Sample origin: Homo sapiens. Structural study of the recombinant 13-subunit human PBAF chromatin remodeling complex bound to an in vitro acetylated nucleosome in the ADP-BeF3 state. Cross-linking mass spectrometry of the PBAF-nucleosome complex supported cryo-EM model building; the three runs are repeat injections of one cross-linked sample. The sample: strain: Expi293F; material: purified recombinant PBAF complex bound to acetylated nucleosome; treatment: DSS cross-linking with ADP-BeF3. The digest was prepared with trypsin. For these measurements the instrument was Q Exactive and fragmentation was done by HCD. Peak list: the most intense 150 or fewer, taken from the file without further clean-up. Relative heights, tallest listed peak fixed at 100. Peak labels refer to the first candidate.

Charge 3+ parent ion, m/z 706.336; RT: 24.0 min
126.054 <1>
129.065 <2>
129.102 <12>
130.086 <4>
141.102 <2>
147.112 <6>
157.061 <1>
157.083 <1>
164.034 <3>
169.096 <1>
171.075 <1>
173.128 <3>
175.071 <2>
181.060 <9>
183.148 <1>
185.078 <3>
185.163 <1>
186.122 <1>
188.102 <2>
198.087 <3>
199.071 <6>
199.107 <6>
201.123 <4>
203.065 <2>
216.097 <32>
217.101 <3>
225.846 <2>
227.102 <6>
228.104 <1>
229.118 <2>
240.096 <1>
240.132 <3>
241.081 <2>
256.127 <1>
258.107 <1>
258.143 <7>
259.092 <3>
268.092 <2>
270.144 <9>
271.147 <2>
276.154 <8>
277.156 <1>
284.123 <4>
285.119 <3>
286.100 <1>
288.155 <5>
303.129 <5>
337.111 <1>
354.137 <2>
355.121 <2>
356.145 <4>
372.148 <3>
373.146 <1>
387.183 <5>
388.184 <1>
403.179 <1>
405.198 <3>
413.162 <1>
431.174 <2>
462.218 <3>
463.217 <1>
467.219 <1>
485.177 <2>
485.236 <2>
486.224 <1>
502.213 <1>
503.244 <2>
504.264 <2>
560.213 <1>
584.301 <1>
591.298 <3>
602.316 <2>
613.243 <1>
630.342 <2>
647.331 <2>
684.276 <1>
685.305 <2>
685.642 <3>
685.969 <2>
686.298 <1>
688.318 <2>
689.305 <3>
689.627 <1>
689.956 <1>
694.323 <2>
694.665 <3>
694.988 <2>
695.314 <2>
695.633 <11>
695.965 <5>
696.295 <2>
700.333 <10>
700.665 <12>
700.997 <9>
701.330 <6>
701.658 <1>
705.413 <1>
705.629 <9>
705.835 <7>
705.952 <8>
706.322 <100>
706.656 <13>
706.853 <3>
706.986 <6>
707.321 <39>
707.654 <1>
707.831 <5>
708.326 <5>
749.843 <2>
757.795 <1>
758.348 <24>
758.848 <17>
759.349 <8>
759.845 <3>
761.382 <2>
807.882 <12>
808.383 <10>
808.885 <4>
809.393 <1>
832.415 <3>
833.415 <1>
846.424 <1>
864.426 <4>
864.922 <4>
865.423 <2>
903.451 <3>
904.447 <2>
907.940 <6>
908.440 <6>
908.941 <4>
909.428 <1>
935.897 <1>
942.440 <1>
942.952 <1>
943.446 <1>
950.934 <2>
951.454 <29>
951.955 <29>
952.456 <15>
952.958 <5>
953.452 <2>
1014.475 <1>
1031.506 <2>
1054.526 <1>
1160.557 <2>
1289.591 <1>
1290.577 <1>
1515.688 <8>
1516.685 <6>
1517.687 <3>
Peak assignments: 129.102 [y1-H2O] | 130.086 [y1-NH3] | 147.112 [y1] | 157.061 [internal-SS-H2O] | 173.128 [internal-SI-CO] | 175.071 [internal-SS] | 188.102 [a2] | 198.087 [b2-H2O] | 199.071 [b2-NH3] | 199.107 [internal-PE-CO] | 201.123 [internal-SI] | 216.097 [b2] | 217.101 [b2 M+1] | 227.102 [internal-PE] | 228.104 [internal-PE M+1] | 240.096 [internal-EQ-H2O] | 241.081 [internal-EE-H2O] | 258.107 [internal-EQ] | 258.143 [y2-H2O] | 259.092 [internal-EE] | 270.144 [internal-SSI-H2O] | 271.147 [internal-SSI-H2O M+1] | 276.154 [y2] | 277.156 [y2 M+1] | 285.119 [b3-H2O] | 286.100 [b3-NH3] | 288.155 [internal-SSI] | 303.129 [b3] | 356.145 [internal-PEE] | 372.148 [b4-H2O] | 387.183 [y3-H2O] | 388.184 [y3-H2O M+1] | 405.198 [y3] | 462.218 [y4] | 463.217 [y4 M+1] | 485.236 [b5-H2O] | 486.224 [b5-NH3] | 503.244 [b5] | 584.301 [b6-H2O] | 602.316 [b6] | 613.243 [internal-PEEEQ] | 647.331 [y5] | 700.333 [precursor-H2O+++] | 700.665 [precursor-H2O+++ M+1] | 700.997 [precursor-H2O+++ M+2] | 701.330 [precursor-H2O+++ M+3] | 758.348 [y13++] | 758.848 [y13++ M+1] | 759.349 [y13++ M+2] | 759.845 [y13++ M+3] | 761.382 [y6] | 807.882 [y14++] | 808.383 [y14++ M+1] | 808.885 [y14++ M+2] | 809.393 [y14++ M+3] | 832.415 [y7] | 833.415 [y7 M+1] | 864.426 [y15++] | 864.922 [y15++ M+1] | 865.423 [y15++ M+2] | 903.451 [y8] | 904.447 [y8 M+1] | 907.940 [y16++] | 908.440 [y16++ M+1] | 908.941 [y16++ M+2] | 951.454 [y17++] | 951.955 [y17++ M+1] | 952.456 [y17++ M+2] | 952.958 [y17++ M+3] | 1014.475 [y9-NH3] | 1031.506 [y9] | 1160.557 [y10] | 1289.591 [y11] | 1515.688 [y13] | 1516.685 [y13 M+1] | 1517.687 [y13 M+2]
Sequences that fit: {"SQSSIVPEEEQAANK[Carbamidomethyl]GEEK": "90%"}
Modifications: carbamidomethylation on K15
Molecular formula: C86H141N25O37
Monoisotopic mass: 2115.9920 Da
Bonds covered: 16 of 18
From protein: SWI/SNF-related matrix-associated actin-dependent regulator of chromatin subfamily E member 1 (SMARCE1, Q969G3)
Organism: Homo sapiens